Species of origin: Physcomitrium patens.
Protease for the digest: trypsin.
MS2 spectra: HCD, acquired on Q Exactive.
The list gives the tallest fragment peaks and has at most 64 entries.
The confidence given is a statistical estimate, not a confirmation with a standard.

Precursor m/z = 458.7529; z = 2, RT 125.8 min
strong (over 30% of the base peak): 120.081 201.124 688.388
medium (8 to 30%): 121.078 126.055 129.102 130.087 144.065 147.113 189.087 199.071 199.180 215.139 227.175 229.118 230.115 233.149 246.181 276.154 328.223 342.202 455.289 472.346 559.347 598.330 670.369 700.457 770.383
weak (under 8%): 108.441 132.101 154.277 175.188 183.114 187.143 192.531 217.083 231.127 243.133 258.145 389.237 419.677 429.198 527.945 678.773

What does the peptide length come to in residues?
A total of 8 residues.

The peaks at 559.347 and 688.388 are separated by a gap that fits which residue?
Taking the difference yields 129.041, in agreement with glutamate (E), residue mass 129.043.

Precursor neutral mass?
The calculation (m/z − 1.00728) × 2 returns 915.491 Da.

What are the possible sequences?
DLEGLIEK
How sure: 0.99

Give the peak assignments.
129.10 (y(1)-H2O); 130.09 (y(1)-NH3); 147.11 (y(1)); 201.12 (a(2)); 229.12 (b(2)); 258.15 (y(2)-H2O); 276.15 (y(2)); 389.24 (y(3)); 559.35 (y(5)); 670.37 (y(6)-H2O); 688.39 (y(6)); 770.38 (b(7))

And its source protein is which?
Clp R domain-containing protein (LOC112276563, A0A2K1IG27), residues 213 to 220; it is shared, with other genes numbering 1.

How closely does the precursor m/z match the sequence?
A theoretical m/z of 458.7529 puts the error at -0.1 ppm.

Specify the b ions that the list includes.
b2 and b7.